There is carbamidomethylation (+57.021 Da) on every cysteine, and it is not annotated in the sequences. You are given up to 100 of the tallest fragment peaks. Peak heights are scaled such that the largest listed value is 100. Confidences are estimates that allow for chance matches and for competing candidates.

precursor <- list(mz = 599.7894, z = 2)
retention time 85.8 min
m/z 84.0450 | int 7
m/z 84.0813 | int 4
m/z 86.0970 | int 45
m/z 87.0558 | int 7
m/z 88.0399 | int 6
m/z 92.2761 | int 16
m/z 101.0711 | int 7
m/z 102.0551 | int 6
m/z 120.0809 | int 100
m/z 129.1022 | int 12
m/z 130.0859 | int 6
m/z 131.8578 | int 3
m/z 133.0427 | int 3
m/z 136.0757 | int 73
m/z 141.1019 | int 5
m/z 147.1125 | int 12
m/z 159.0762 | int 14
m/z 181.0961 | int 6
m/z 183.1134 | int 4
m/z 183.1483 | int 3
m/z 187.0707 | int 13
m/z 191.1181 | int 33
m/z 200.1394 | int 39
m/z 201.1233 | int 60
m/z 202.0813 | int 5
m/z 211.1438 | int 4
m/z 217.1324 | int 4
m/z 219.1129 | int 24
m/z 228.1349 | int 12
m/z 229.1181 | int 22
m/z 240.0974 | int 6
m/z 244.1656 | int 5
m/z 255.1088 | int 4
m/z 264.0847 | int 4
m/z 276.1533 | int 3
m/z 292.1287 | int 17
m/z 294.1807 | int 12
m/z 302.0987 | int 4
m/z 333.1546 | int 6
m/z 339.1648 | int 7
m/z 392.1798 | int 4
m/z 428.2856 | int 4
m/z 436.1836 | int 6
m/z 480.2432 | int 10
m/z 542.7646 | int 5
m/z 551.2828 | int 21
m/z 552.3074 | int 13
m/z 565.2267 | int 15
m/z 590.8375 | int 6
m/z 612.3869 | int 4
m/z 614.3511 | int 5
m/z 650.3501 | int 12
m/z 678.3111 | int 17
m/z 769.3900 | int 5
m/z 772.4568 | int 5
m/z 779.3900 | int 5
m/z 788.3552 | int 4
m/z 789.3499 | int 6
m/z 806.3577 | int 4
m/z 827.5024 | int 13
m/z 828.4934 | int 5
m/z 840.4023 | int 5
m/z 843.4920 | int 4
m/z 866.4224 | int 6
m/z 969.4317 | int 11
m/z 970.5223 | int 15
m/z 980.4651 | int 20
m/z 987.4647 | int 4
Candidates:
1. FANSEVAGEFK - almost certain
PTMs: none | Elemental formula: C54H79N13O18 | Error: -2.0 ppm | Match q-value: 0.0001 | Order not shown by the fragments: F1-A2, G8-E9
Ion assignments: E-H2O immonium (84.05); K-NH3 immonium (84.08); N immonium (87.06); E immonium (102.06); F immonium (120.08); y1-H2O (129.10); y1-NH3 (130.09); y1 (147.11); a2 (191.12); b2 (219.11); int. VAG (228.13); y2 (294.18); b3 (333.15); y4 (480.24); y5 (551.28); y6 (650.35); y7 (779.39); y8 (866.42); y9 (980.47)
Probably co-isolated: DLYQIECEK [z=2] - b2 (229.12); y2 (276.15); b3 (392.18); y3 (436.18); y4 (565.23); y5 (678.31); y7 (969.43)

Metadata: Recorded for this sample: organism: Thalassiosira pseudonana; strain: CCMP1335; material: whole cells; treatment: zinc added (no cobalt); time: log phase; medium: EDTA-buffered trace metal seawater medium. The peptides result from digestion with trypsin. Measurements were performed with Q Exactive as the instrument.